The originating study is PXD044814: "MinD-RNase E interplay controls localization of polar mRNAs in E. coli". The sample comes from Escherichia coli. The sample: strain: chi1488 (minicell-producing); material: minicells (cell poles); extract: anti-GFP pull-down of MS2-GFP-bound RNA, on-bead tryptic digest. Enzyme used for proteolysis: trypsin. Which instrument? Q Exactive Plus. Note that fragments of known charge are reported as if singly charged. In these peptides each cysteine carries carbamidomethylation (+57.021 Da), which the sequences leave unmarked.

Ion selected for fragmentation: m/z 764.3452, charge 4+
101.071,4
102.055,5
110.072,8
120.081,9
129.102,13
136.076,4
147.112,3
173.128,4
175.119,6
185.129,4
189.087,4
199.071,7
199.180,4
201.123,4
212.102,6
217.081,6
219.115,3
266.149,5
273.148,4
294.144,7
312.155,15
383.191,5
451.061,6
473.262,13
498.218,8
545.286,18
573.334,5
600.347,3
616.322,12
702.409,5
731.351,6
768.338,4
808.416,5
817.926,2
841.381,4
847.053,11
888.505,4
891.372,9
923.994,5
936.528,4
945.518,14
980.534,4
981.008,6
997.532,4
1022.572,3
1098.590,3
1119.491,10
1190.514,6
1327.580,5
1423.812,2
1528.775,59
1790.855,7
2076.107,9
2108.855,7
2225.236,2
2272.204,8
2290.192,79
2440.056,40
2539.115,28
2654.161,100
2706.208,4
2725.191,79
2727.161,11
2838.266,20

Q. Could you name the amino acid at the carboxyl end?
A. R, that is, arginine.

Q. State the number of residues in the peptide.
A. Length: 27 residues.

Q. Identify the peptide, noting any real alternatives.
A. ESLADVSDSERYVFEHADICDAPAMAR
Match confidence: 0.99
Alternatives: none found

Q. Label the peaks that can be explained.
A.
ion	m/z
y(1)	175.119
y(5)	545.286
y(5)(2+)	273.148
y(6)	616.322
y(7)	731.351
y(8)	891.372
y(10)	1119.491
y(11)	1190.514
y(12)	1327.580
y(21)	2440.056
y(22)	2539.115
y(22)(3+)	847.053
y(23)	2654.161
y(24)	2725.191
y(25)	2838.266
b(2)	217.081
b(2)-H2O	199.071
b(3)-H2O	312.155
b(4)-H2O	383.191
b(5)-H2O	498.218
a(1)	102.055
a(2)	189.087
internal-SL-CO	173.128
internal-LA	185.129
internal-SL	201.123
Imm-H	110.072
Imm-F	120.081
Imm-Y	136.076

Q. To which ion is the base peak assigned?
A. m/z 2654.161 is assigned as y(23), that is, the last 23 residues (DVSDSERYVFEHADICDAPAMAR), charge 1+.

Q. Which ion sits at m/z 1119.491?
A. The peak at m/z 1119.491 comes from y(10), that is, the last 10 residues (DICDAPAMAR), charge 1+.